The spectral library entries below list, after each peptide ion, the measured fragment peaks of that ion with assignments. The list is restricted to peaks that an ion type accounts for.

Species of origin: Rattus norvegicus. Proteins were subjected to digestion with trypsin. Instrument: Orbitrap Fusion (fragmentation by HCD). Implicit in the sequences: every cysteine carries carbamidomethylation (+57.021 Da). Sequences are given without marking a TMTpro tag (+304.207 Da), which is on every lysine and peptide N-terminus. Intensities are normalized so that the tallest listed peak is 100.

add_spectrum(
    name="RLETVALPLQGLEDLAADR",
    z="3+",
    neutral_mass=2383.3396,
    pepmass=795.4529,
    mz=[158.092, 175.119, 183.149, 211.144, 273.119, 290.146, 299.172, 339.203, 344.157, 352.225, 358.161, 361.183, 396.224, 402.749, 432.220, 452.283, 487.801, 535.267, 544.343, 545.304, 592.870, 649.412, 660.331, 703.442, 713.441, 713.943, 741.952, 787.464, 789.374, 804.490, 875.564, 886.532, 902.458, 903.559, 946.601, 957.569, 959.479, 974.596, 1059.684, 1069.527, 1070.513, 1087.537, 1087.679, 1200.622, 1297.675],
    rel=[7, 71, 46, 20, 8, 5, 5, 18, 6, 11, 5, 11, 7, 13, 17, 31, 100, 7, 70, 71, 24, 12, 23, 4, 7, 7, 6, 6, 21, 4, 8, 5, 10, 11, 17, 7, 49, 39, 40, 6, 21, 19, 32, 12, 32],
    label=["y1-NH3", "y1", "int. LP-CO", "int. LP", "y2-NH3", "y2", "int. LQG", "int. PLQ", "y3-NH3", "b3++", "int. LED", "y3", "int. PLQG", "b4++", "y4", "b5++", "b6++", "y10-H2O++", "b7++", "y5", "b8++", "b9++", "y6", "b3", "b10++", "b10++ 13C", "b11++", "b4-NH3", "y7", "b4", "a5", "b5-NH3", "y8", "b5", "a6", "b6-NH3", "y9", "b6", "a7", "y10-H2O", "y10-NH3", "y10", "b7", "y11", "y12"]
)
Estimated confidence: 0.99

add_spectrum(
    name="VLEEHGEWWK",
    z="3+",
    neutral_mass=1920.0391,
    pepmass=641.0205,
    mz=[159.092, 167.093, 195.088, 249.098, 267.109, 305.214, 306.120, 324.130, 376.288, 404.283, 447.754, 451.320, 456.759, 485.270, 517.367, 549.791, 573.804, 618.414, 637.399, 642.830, 646.410, 747.457, 775.452, 823.479, 1009.543],
    rel=[24, 6, 16, 7, 12, 27, 9, 14, 14, 41, 6, 100, 39, 42, 28, 42, 5, 6, 53, 7, 49, 12, 79, 15, 13],
    label=["immonium W", "int. HG-CO", "int. HG", "int. EH-H2O", "int. EH", "whole tag", "int. EHG-H2O", "int. EHG", "a1", "b1", "b5-H2O++", "y1", "b5++", "b6++", "b2", "b7++", "y6++", "a3", "y2", "b8++", "b3", "a4", "b4", "y3", "y5"]
)
Estimated confidence: 0.99

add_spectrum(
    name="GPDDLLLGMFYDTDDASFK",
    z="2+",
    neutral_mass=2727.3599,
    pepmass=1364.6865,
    mz=[305.215, 362.236, 451.320, 574.315, 598.389, 667.409, 685.420, 689.343, 756.457, 802.427, 871.484, 887.516, 915.511, 1028.592, 1085.614, 1087.558],
    rel=[23, 32, 68, 35, 27, 10, 14, 100, 34, 40, 12, 11, 47, 27, 20, 24],
    label=["whole tag", "b1", "y1", "b3", "y2", "y3-H2O", "y3", "b4", "y4", "b5", "y5", "a6", "b6", "b7", "b8", "y7"]
)
Estimated confidence: 0.99

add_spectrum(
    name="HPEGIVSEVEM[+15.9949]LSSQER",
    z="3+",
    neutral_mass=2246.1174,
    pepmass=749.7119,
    mz=[175.119, 199.107, 201.123, 217.082, 221.640, 227.103, 284.124, 304.161, 305.214, 334.688, 363.199, 397.208, 414.278, 419.741, 432.219, 442.273, 469.275, 503.786, 512.790, 519.252, 568.307, 577.312, 606.284, 719.368, 725.390, 802.405, 838.475, 866.402, 931.447, 995.447, 1030.516, 1159.559, 1246.592, 1310.589, 1311.591, 1345.655, 1346.665],
    rel=[19, 5, 4, 6, 4, 11, 27, 4, 18, 29, 100, 4, 21, 40, 4, 84, 18, 18, 5, 9, 9, 9, 21, 13, 12, 10, 7, 4, 19, 7, 11, 4, 14, 4, 5, 5, 7],
    label=["y1", "int. PE-CO", "int. LS", "int. SE", "b1++", "int. PE", "int. PEG", "y2", "whole tag", "b3++", "b4++", "int. PEGI", "a1", "b5++", "y3", "b1", "b6++", "b7-H2O++", "b7++", "y4", "b8-H2O++", "b8++", "y5", "y6", "b4", "y7-CH4SO", "b5", "y7", "y8-CH4SO", "y8", "y9-CH4SO", "y10-CH4SO", "y11-CH4SO", "y11", "y11 13C", "y12-CH4SO", "y12-CH4SO 13C"]
)
Estimated confidence: 0.99

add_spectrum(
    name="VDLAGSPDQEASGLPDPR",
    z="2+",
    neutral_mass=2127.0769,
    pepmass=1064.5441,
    mz=[158.092, 175.119, 254.161, 255.145, 272.172, 305.214, 341.145, 376.288, 404.283, 467.225, 519.310, 604.399, 632.394, 703.431, 760.453, 819.490, 829.473, 847.484, 1059.563, 1069.528, 1070.529],
    rel=[2, 15, 3, 7, 100, 3, 1, 5, 7, 1, 12, 1, 5, 4, 3, 1, 1, 5, 2, 1, 1],
    label=["y1-NH3", "y1", "y2-H2O", "y2-NH3", "y2", "whole tag", "int. PDQ", "a1", "b1", "y4-NH3", "b2", "a3", "b3", "b4", "b5", "a6", "b6-H2O", "b6", "b8", "y10", "y10 13C"]
)
Estimated confidence: 0.99